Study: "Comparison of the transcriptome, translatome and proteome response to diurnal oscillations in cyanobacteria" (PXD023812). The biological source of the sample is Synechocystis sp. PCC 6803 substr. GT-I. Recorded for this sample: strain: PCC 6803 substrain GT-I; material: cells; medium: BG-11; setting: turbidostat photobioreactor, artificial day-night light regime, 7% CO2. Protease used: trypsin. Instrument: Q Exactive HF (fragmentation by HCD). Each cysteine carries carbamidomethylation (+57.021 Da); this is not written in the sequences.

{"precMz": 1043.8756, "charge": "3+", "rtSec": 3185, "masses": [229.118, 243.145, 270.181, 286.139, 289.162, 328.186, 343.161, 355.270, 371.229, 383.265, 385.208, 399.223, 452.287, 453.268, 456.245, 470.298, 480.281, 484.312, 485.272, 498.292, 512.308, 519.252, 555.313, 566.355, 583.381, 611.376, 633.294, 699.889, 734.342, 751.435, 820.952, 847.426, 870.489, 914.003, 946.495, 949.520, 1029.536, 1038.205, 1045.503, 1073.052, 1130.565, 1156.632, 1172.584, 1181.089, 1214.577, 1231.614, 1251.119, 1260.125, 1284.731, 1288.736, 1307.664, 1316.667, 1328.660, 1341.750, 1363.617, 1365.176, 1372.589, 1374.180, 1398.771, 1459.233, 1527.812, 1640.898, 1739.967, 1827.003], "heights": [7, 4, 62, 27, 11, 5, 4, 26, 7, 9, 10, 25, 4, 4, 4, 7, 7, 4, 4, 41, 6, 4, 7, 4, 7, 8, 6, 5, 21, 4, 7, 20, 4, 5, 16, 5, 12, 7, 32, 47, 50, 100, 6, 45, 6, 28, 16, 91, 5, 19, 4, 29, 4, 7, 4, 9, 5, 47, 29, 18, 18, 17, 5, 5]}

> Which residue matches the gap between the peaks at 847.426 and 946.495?
Taking the difference yields 99.069, in agreement with valine (V), residue mass 99.068.

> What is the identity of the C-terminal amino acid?
Arginine, R.

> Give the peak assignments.
229.118 int(ID); 243.145 int(GGK); 270.181 b(3); 286.139 int(GID); 289.162 y(3); 355.270 a(4); 371.229 int(ASVL); 383.265 b(4); 399.223 int(IGID); 470.298 a(5); 480.281 b(5)-H2O; 498.292 b(5); 519.252 y(5); 583.381 a(6); 611.376 b(6); 633.294 y(6); 699.889 y(14) 2+; 734.342 y(7); 751.435 b(8)-H2O; 820.952 y(16) 2+; 847.426 y(8); 870.489 b(9); 914.003 y(18) 2+; 946.495 y(9); 949.520 y(19) 2+; 1029.536 y(20) 2+; 1038.205 p-NH3 3+; 1073.052 y(21) 2+; 1130.565 y(22) 2+; 1156.632 y(11); 1172.584 y(23)-NH3 2+; 1181.089 y(23) 2+; 1214.577 b(12)-H2O; 1231.614 y(24) 2+; 1251.119 y(25)-H2O 2+; 1260.125 y(25) 2+; 1284.731 y(12); 1307.664 y(26)-H2O 2+; 1316.667 y(26) 2+; 1341.750 y(13); 1365.176 y(27)-H2O 2+; 1374.180 y(27) 2+; 1398.771 y(14); 1459.233 y(29) 2+; 1527.812 y(15); 1640.898 y(16); 1739.967 y(17); 1827.003 y(18)

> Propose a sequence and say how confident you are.
VIGIDLGTTN[Deamidated]SCASVLEGGKPIVITNTEGGR, 0.99